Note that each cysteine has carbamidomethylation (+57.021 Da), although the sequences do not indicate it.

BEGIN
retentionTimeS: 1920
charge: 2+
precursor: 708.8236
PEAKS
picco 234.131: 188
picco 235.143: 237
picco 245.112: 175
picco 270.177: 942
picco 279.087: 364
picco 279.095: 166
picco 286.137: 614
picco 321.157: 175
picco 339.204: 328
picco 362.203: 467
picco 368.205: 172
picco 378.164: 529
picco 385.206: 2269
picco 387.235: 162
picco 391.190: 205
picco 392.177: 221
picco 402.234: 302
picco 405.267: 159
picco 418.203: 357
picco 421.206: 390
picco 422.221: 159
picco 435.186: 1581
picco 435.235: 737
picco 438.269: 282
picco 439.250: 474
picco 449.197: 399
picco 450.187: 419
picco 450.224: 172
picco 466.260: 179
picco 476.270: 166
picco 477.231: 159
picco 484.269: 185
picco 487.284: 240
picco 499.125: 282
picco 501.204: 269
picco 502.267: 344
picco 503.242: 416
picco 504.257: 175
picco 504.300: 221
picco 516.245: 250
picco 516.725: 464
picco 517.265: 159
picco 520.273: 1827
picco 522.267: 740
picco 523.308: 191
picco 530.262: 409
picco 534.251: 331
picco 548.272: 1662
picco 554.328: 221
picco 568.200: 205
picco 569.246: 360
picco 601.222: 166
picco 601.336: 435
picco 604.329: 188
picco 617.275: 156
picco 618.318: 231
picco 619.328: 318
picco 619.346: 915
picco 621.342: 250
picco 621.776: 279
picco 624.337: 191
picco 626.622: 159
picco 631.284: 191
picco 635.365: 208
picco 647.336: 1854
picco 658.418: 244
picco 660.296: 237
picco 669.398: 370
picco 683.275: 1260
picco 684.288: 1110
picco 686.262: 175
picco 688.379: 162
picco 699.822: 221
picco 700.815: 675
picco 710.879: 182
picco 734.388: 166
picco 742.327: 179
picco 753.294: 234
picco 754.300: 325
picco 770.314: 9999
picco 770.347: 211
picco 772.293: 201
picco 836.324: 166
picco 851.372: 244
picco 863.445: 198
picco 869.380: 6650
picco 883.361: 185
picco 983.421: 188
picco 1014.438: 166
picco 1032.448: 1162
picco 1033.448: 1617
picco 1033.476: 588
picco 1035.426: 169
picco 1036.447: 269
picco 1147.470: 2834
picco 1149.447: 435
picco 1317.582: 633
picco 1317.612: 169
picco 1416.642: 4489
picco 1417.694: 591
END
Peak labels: nothing assigned
Candidate: unidentified
Measured neutral mass: 1415.633 Da

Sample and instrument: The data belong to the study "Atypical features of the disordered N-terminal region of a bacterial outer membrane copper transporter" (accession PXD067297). Sample species: Caulobacter vibrioides NA1000. Recorded for this sample: strain: NA1000; medium: PYE. Digestion: trypsin. The instrument was timsTOF Pro.